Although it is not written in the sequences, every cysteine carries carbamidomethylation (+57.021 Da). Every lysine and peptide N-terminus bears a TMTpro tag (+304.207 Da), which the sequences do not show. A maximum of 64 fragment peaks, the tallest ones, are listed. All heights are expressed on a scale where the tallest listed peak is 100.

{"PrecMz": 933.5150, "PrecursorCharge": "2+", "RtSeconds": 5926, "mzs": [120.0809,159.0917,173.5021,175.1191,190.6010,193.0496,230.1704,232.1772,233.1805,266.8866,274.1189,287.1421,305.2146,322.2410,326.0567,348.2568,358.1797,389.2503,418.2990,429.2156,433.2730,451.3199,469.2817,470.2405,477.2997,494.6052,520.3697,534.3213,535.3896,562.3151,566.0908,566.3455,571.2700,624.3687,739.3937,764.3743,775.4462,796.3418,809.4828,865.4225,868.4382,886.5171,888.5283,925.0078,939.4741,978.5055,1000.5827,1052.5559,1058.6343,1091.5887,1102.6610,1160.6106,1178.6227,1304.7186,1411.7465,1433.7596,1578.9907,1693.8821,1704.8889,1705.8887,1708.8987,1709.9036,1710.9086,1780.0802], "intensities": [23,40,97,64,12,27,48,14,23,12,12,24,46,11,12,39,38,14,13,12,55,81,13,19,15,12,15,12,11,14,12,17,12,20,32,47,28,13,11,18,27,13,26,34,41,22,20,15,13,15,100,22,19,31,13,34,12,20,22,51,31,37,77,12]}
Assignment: QESDTLLSWILTR
Estimated probability: 99%
Could also be: none in contention
Theoretical neutral mass: 1865.0219 Da; Intensity explained: 37%; Stretches of unproven order: S3-D4, W9-I10, L11-T12
Marked peaks:
| m/z | ion |
|---|---|
| 175.1191 | y1+ |
| 389.2503 | y3+ |
| 775.4462 | y6+ |
| 888.5283 | y7+ |
| 1102.6610 | y9+ |
| 1304.7186 | y11+ |
| 1433.7596 | y12+ |
| 433.2730 | b1+ |
| 562.3151 | b2+ |
| 764.3743 | b4+ |
| 865.4225 | b5+ |
| 978.5055 | b6+ |
| 1091.5887 | b7+ |
| 1178.6227 | b8+ |
| 1160.6106 | b8-H2O+ |
| 534.3213 | a2+ |
| 925.0078 | precursor-NH3++ |
| 159.0917 | imm W |
| 305.2146 | tag ion |

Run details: Source organism: Rattus norvegicus. Experimental condition: material: whole brain. Protein digestion was performed with trypsin. The instrument was Orbitrap Fusion, and the fragmentation method was HCD.